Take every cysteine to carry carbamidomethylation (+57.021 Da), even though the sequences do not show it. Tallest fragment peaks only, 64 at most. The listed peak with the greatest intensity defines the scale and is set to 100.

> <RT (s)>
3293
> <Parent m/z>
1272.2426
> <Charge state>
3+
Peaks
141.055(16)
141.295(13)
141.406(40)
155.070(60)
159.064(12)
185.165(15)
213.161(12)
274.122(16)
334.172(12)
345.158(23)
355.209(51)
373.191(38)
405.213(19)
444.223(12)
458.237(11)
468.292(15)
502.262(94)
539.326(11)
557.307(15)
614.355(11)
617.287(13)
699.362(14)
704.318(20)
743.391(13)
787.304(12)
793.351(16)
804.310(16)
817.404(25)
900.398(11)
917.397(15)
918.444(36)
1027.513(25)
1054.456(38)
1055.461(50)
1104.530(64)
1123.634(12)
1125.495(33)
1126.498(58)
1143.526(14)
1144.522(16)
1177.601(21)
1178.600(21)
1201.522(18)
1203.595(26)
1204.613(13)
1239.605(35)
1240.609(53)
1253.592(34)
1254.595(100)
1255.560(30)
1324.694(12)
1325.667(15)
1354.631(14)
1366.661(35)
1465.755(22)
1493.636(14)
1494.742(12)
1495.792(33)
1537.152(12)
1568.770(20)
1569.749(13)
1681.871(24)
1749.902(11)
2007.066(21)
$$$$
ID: IVCLAWSPDNEHFASGGMDMMVYVWTLSDPETR
Chance of being right: 0.90
Next best: -
Modified residues: only the fixed ones
Elemental formula: C168H248N42O52S4
Calculated monoisotopic mass: 3813.6936 Da
Explained intensity: 30%
Protein match: WD repeat-containing protein 1 (WDR1, Q2KJH4)
Location: 535-567
Taxon: Bos taurus
Order not fixed by the main ion series: I1-V2, L4-A5, S7-V22, E31-R33
Peak labels: [(185.165, "a2"), (213.161, "b2"), (345.158, "internal-CLA"), (373.191, "b3"), (405.213, "y3"), (444.223, "internal-VCLA"), (458.237, "internal-LAWS"), (502.262, "y4"), (557.307, "b5"), (617.287, "y5"), (704.318, "y6"), (743.391, "b6"), (817.404, "y7"), (918.444, "y8"), (1104.530, "y9"), (1201.522, "y31^3"), (1203.595, "y10"), (1366.661, "y11")]

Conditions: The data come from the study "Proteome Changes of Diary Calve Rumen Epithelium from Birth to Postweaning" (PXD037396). Material from Bos taurus was analysed. Recorded for this sample: strain: Holstein; material: rumen epithelium. Cleaved with trypsin. Peptides were fragmented with HCD and the spectra were recorded on Q Exactive HF.